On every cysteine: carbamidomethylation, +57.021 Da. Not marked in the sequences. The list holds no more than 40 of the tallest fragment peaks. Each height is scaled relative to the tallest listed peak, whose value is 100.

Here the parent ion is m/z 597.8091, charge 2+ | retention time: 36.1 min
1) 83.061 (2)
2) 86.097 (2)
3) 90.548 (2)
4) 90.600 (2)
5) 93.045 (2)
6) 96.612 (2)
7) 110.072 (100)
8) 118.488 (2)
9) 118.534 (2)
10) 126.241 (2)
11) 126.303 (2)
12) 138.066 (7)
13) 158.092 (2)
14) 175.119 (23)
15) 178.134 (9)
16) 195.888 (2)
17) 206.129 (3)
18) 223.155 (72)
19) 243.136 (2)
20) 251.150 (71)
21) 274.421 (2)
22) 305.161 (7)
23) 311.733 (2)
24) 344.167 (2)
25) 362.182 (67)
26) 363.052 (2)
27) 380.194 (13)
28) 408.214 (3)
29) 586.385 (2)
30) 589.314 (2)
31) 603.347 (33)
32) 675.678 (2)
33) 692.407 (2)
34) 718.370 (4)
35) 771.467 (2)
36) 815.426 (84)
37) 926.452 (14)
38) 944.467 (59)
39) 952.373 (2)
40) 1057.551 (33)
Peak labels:
y1 +R 175.119
y5 603.347
y6 +D 718.370
y7 +P 815.426
y7++ 408.214
y8 +E 944.467
y9 +L 1057.551
b2 +HL 251.150
b3 +E 380.194
y1-NH3 158.092
y8-H2O 926.452
b3-H2O 362.182
a2 223.155
int LE 243.136
imm(L/I) 86.097
imm(H) 110.072
Potential peptides:
1. HLEPDTVVER [firm, 99%]
Elemental formula: C51H83N15O18
Calculated monoisotopic mass: 1193.6041 Da
Mass error: -0.3 ppm
Bond coverage: 6 of 9
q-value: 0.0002
Protein's organism: Drosophila melanogaster
Observed mass: 1193.604 Da
Residues the ladder does not order: T6-E9

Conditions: Sample species: Drosophila melanogaster. Protein cleavage by trypsin. Note that the data were acquired on Q Exactive HF with HCD fragmentation.